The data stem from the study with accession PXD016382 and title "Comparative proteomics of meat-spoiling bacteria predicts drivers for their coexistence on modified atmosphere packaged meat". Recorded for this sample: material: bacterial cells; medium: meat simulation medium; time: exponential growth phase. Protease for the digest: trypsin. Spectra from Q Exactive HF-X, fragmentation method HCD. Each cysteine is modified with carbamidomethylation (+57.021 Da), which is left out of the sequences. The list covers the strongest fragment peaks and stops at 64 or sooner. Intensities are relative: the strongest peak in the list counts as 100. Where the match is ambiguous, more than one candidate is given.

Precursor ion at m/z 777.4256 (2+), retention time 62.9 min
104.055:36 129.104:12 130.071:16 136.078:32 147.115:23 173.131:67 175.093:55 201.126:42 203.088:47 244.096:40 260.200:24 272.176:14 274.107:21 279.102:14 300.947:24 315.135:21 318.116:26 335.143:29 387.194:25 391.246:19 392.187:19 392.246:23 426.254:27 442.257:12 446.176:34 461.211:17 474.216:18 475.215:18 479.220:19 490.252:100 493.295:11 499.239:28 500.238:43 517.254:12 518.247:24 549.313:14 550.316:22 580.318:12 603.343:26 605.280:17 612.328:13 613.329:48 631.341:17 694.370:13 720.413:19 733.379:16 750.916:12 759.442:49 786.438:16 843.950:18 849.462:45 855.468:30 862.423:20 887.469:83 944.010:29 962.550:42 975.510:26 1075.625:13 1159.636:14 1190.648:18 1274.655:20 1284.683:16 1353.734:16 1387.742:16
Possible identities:
1. SIYDLIENAQFIK 0.99
PTMs: none; Formula: C72H112N16O22; Calculated monoisotopic mass: 1552.8137 Da; Cleavages seen: 8 of 12; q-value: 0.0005; Species: Brochothrix thermosphacta; Measured neutral mass: 1552.837 Da; Cleavage: one end was not made by the enzyme; Order not fixed by the main ion series: S1-I2, N8-F11
Explained peaks:
173.131	a2
849.462	y7
962.550	y8
201.126	b2
136.078	Y immonium
260.200	y2
147.115	y1
479.220	b4
720.413	y6
1190.648	y10
461.211	b4-H2O
1353.734	y11
1075.625	y9
129.104	y1-H2O